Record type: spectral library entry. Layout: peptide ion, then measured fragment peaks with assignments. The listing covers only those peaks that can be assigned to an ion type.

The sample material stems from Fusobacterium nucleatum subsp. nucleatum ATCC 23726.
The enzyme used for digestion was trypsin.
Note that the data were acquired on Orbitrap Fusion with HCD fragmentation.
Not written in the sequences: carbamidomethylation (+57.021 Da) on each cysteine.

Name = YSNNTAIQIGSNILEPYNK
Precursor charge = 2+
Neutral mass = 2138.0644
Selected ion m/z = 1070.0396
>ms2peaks
521.272 100 [y4]; 261.156 27 [y2]; 1134.582 19 [y10]; 632.306 14 [y5-H2O];
375.167 13 [internal PYN]; 763.399 11 [y6]; 1247.666 11 [y11]; 650.321 9 [y5];
504.247 9 [y4-NH3]; 424.219 8 [y3]; 313.187 8 [internal AIQ]; 372.188 8 [internal IGSN];
1358.697 8 [y12-NH3]; 634.250 8 [b6-NH3]; 244.129 8 [y2-NH3]; 1488.806 7 [y13];
1375.724 6 [y12]; 633.263 5 [b6-H2O]
//
Estimated probability: 0.99

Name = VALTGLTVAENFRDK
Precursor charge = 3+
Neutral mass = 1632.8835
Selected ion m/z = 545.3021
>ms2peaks
879.434 100 [y7]; 1079.549 57 [y9]; 978.502 46 [y8]; 143.118 45 [a2];
171.113 42 [b2]; 808.397 32 [y6]; 254.151 28 [internal LTG-H2O]; 215.139 27 [internal LT];
272.161 25 [internal LTG]; 679.354 22 [y5]; 1249.655 16 [y11]; 675.856 13 [y12²⁺];
540.279 13 [y9²⁺]; 173.129 12 [internal TV-CO]; 187.144 11 [internal LT-CO]; 625.332 11 [y11²⁺];
157.134 9 [internal AL-CO]; 197.129 9 [internal LT-H2O]; 862.410 9 [y7-NH3]; 147.113 8 [y1];
373.209 8 [internal TGLT]; 159.077 7 [internal TG]; 201.124 7 [internal TV]; 185.129 7 [internal AL];
565.311 7 [y4]; 1350.703 7 [y12]; 440.222 6 [y7²⁺]; 489.755 5 [y8²⁺];
1062.528 5 [y9-NH3]; 343.198 5 [internal ALTG]; 1192.633 5 [y10]; 418.242 5 [y3];
662.328 5 [y5-NH3]; 961.477 4 [y8-NH3]; 596.822 4 [y10²⁺]; 861.424 4 [y7-H2O];
791.375 4 [y6-NH3]; 666.851 4 [y12-H2O²⁺]; 790.387 4 [y6-H2O]; 732.398 4 [y13²⁺];
284.198 3 [b3]
//
Estimated probability: 0.99

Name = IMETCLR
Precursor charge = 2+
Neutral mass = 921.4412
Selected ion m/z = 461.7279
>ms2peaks
175.119 100 [y1]; 678.325 81 [y5]; 217.137 65 [a2]; 809.365 52 [y6];
549.282 42 [y4]; 133.043 25 [imm(C(cam))]; 104.053 20 [imm(M)]; 158.093 20 [y1-NH3];
102.055 19 [imm(E)]; 660.314 15 [y5-H2O]; 112.087 13 [imm(R-NH3)]; 431.208 12 [y3-NH3];
271.177 11 [y2-NH3]
//
Estimated probability: 0.98